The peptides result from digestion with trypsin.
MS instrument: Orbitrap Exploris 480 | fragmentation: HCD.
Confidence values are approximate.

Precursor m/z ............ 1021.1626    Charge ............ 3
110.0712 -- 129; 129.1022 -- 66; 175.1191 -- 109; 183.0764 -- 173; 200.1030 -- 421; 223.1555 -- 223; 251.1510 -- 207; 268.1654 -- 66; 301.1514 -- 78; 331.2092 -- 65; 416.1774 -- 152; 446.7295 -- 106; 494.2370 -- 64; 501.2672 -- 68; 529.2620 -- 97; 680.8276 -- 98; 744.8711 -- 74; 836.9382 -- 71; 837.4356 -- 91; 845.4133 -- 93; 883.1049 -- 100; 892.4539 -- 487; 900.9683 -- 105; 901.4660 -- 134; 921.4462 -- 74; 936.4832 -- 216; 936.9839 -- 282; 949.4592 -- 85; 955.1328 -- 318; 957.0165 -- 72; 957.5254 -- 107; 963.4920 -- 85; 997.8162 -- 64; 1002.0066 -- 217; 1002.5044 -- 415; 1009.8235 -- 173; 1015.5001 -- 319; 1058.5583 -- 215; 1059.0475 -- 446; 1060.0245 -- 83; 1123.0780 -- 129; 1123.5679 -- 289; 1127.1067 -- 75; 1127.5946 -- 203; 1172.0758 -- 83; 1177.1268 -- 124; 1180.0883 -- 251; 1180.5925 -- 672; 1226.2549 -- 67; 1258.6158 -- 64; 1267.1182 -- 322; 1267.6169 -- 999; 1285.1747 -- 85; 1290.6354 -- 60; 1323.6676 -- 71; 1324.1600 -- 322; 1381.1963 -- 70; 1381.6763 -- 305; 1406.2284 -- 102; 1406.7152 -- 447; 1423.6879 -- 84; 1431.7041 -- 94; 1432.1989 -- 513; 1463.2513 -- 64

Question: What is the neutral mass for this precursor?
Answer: 3060.466 Da, which is the difference m/z − 1.00728 multiplied by 3.

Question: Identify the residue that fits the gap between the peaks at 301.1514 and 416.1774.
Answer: The peaks are 115.0260 apart, matching aspartate (D) with residue mass 115.0269.

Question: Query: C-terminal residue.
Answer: Arginine, symbol R.

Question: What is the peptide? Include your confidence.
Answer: AQTDLC(pam)NELMAQALKAQEEGRTEEVGR (0.90)

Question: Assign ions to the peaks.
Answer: y1 at 175.1191; b2-NH3 at 183.0764; b2 at 200.1030; b3 at 301.1514; y3 at 331.2092; b4 at 416.1774; a5 at 501.2672; b5 at 529.2620; y12^2 at 680.8276; y13^2 at 744.8711; y15^2 at 836.9382; y15^2+i at 837.4356; y16-NH3^2 at 892.4539; y16^2 at 900.9683; y16^2+i at 901.4660; y17^2 at 936.4832; y17^2+i at 936.9839; y18^2 at 1002.0066; y18^2+i at 1002.5044; b18^2 at 1015.5001; y19^2 at 1058.5583; y20^2 at 1123.0780; y21^2 at 1180.0883; y21^2+i at 1180.5925; y22-NH3^2 at 1258.6158; y22^2 at 1267.1182; y23^2 at 1323.6676; y25^2 at 1431.7041

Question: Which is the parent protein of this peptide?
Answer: Protein translocase subunit SecA (secA, B2UPV6), residues 333 to 359.

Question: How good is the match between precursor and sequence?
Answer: The computed m/z is 1021.1608; the error is therefore +1.8 ppm.

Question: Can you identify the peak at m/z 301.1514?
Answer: Identity of m/z 301.1514: b3 - the first 3 residues (AQT), charge 1+.